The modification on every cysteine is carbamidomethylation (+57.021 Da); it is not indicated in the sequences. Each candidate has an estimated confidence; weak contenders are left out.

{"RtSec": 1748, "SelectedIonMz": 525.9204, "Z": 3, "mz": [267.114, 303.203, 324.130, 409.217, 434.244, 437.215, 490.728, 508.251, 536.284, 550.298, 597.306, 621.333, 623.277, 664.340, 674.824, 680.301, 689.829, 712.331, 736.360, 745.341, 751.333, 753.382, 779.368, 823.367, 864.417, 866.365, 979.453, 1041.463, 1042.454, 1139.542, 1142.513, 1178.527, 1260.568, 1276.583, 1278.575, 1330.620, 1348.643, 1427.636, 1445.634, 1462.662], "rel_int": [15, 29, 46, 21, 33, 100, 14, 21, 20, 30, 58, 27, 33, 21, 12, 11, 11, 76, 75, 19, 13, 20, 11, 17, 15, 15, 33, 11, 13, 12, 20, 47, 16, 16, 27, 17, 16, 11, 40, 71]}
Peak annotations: 303.203 y3, 324.130 DAH internal, 409.217 a4, 434.244 y4, 437.215 b4, 550.298 b5, 597.306 y5, 621.333 b6, 712.331 y6, 736.360 b7, 823.367 y7-NH3, 864.417 b8, 979.453 b9, 1139.542 y10, 1142.513 b10, 1276.583 y11, 1330.620 y12-NH3, 1445.634 y13-NH3, 1462.662 y13
Top hit: LDAHLADQDYMVGK
How sure: very high, 99%
Intensity explained: 66%
Cleavages seen: 10 of 13
Source protein: Glutathione S-transferase (CCNA_01602, A0A0H3C8D0)
Protein positions: 142-155
Protein's organism: Caulobacter vibrioides
Order not fixed by the main ion series: D2-A3, V12-K14
Probably co-isolated: AQVTHFDDGAVFDR (3+, m/z 526.58): 536.284 y4, 664.340 y6, 779.368 y7, 1041.463 y9, 1042.454 b10, 1178.527 y10

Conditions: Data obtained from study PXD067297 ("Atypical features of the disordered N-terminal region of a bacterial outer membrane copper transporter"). Sampled organism(s): Caulobacter vibrioides NA1000. Conditions of this sample: strain: NA1000; medium: PYE. The protein sample was treated with trypsin for digestion. Tandem mass spectra were obtained on timsTOF Pro.